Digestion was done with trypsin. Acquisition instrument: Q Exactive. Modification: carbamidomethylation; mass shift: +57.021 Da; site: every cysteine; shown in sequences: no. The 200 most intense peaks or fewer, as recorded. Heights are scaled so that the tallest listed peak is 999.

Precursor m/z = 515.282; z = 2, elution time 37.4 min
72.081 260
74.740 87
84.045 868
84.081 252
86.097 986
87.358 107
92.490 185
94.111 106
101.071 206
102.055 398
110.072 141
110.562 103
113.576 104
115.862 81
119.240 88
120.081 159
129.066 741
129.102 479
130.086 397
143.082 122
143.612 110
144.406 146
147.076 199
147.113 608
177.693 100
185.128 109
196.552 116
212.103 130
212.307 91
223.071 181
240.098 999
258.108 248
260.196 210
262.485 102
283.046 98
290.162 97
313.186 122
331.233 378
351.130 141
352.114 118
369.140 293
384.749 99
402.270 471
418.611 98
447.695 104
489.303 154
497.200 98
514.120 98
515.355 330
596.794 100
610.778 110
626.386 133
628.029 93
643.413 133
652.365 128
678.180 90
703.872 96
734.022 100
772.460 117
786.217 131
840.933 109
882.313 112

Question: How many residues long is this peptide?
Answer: 9 residues long.

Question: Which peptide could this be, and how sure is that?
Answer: EQEQLAALK - 99%

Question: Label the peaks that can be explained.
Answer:
240.098	b2-H2O
86.097	imm. L/I
84.045	imm. E-H2O
147.113	y1
129.102	y1-H2O
402.270	y4
102.055	a1
130.086	y1-NH3
331.233	y3
369.140	b3-H2O
84.081	imm. K-NH3
258.108	b2
260.196	y2
101.071	imm. Q
626.386	y6-NH3
643.413	y6
313.186	int(QLA)
143.082	int(AA)
772.460	y7
185.128	int(LA)
497.200	b4-H2O